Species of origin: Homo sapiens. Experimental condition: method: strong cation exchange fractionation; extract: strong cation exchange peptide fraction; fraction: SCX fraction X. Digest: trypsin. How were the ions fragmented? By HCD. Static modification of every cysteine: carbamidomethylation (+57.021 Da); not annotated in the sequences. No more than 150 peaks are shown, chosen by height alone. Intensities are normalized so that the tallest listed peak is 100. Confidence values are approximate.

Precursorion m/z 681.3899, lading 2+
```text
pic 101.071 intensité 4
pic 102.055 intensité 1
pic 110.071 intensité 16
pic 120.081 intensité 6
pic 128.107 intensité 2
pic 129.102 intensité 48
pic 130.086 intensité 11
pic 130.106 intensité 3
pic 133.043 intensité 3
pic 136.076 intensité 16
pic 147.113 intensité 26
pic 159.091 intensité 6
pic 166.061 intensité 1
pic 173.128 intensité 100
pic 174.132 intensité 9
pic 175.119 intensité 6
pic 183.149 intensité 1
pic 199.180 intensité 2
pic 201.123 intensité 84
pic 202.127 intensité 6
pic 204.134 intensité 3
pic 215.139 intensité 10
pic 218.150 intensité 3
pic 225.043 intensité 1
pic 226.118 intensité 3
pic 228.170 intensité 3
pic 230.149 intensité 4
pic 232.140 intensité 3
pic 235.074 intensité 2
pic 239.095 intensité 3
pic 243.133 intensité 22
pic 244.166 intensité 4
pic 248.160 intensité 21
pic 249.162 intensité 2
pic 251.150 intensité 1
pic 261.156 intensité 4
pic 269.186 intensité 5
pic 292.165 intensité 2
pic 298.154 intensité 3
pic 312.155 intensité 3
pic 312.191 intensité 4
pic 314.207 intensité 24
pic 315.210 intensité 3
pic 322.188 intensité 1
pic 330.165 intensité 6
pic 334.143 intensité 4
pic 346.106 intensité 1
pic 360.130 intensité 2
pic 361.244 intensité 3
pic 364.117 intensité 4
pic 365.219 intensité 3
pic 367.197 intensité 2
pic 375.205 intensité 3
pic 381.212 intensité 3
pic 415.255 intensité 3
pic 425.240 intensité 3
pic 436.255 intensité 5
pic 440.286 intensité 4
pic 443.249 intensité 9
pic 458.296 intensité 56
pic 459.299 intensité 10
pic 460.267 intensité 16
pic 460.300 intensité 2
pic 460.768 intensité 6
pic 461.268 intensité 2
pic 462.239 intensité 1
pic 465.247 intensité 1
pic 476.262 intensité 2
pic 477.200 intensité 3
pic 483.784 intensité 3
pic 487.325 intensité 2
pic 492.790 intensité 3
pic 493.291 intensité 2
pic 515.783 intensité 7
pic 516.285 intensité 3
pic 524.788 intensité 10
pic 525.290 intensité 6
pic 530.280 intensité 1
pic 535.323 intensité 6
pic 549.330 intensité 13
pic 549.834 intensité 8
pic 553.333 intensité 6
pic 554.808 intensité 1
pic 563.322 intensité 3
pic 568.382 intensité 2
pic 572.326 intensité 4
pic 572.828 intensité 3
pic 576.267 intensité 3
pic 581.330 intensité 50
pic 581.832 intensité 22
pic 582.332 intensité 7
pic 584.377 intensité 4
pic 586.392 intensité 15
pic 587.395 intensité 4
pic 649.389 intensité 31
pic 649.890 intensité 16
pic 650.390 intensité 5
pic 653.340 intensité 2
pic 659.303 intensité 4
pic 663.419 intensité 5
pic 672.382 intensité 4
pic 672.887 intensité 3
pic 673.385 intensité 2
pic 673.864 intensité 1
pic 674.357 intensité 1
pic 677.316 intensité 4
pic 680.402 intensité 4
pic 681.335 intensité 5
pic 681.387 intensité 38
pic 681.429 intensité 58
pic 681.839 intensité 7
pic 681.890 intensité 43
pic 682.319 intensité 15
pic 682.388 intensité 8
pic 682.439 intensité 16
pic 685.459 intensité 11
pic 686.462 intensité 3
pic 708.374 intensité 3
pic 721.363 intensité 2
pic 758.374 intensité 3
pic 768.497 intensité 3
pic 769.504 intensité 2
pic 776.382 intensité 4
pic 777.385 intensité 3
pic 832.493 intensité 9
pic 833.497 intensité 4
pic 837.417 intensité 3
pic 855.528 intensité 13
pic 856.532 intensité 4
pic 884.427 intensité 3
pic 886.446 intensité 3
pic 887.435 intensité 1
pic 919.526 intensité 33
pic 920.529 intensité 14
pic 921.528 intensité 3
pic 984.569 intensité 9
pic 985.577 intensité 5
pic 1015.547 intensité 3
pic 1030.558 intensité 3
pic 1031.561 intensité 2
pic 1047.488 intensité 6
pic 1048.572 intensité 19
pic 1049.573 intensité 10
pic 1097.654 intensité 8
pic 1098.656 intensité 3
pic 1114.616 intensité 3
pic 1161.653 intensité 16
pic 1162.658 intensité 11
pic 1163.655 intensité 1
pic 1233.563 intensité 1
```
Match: SILESM[Oxidation]VKPLTK
Certainty: secure, 99%
Modifications: oxidation on M6
Formula: C60H108N14O19S
Matched intensity: 78%
From protein: Zinc finger protein 462 (ZNF462, Q96JM2)
Protein's organism: Homo sapiens
Peak assignments: 147.113 y1, 248.160 y2, 361.244 y3, 458.296 y4, 586.392 y5, 685.459 y6, 832.493 y7, 919.526 y8, 460.267 y8++, 1048.572 y9, 524.788 y9++, 1161.653 y10, 581.330 y10++, 201.123 b2, 314.207 b3, 443.249 b4, 530.280 b5, 677.316 b6, 776.382 b7, 1114.616 b10, 129.102 y1-H2O, 130.086 y1-NH3, 230.149 y2-H2O, 440.286 y4-H2O, 568.382 y5-H2O, 768.497 y7-CH4SO, 855.528 y8-CH4SO, 984.569 y9-CH4SO, 1030.558 y9-H2O, 492.790 y9-CH4SO++, 515.783 y9-H2O++, 1097.654 y10-CH4SO, 549.330 y10-CH4SO++, 572.326 y10-H2O++, 425.240 b4-H2O, 659.303 b6-H2O, 758.374 b7-H2O, 173.128 a2, 415.255 a4, 649.389 parent-CH4SO++, 672.382 parent-H2O++, 681.387 parent++, 215.139 int(LT), 228.170 int(VK), 235.074 int(SM[Oxidation]), 243.133 int(LE), 312.155 int(LES-H2O), 312.191 int(PLT), 330.165 int(LES), 334.143 int(SM[Oxidation]V), 346.106 int(ESM[Oxidation]-H2O), 364.117 int(ESM[Oxidation]), 375.205 int(M[Oxidation]VK), 462.239 int(SM[Oxidation]VK), 477.200 int(LESM[Oxidation]), 102.055 Imm-E, 130.106 y1-H2O M+1, 174.132 a2 M+1, 202.127 b2 M+1, 249.162 y2 M+1, 315.210 b3 M+1, 459.299 y4 M+1, 460.300 y4 M+2, 460.768 y8++ M+1, 461.268 y8++ M+2, 493.291 y9-CH4SO++ M+1, 516.285 y9-H2O++ M+1, 525.290 y9++ M+1, 549.834 y10-CH4SO++ M+1, 572.828 y10-H2O++ M+1, 581.832 y10++ M+1, 582.332 y10++ M+2, 587.395 y5 M+1, 649.890 parent-CH4SO++ M+1, 650.390 parent-CH4SO++ M+2, 672.887 parent-H2O++ M+1, 673.385 parent-H2O++ M+2, 681.890 parent++ M+1, 682.388 parent++ M+2, 686.462 y6 M+1, 769.504 y7-CH4SO M+1, 777.385 b7 M+1, 833.497 y7 M+1, 856.532 y8-CH4SO M+1, 920.529 y8 M+1, 921.528 y8 M+2, 985.577 y9-CH4SO M+1, 1031.561 y9-H2O M+1, 1049.573 y9 M+1, 1098.656 y10-CH4SO M+1, 1162.658 y10 M+1, 1163.655 y10 M+2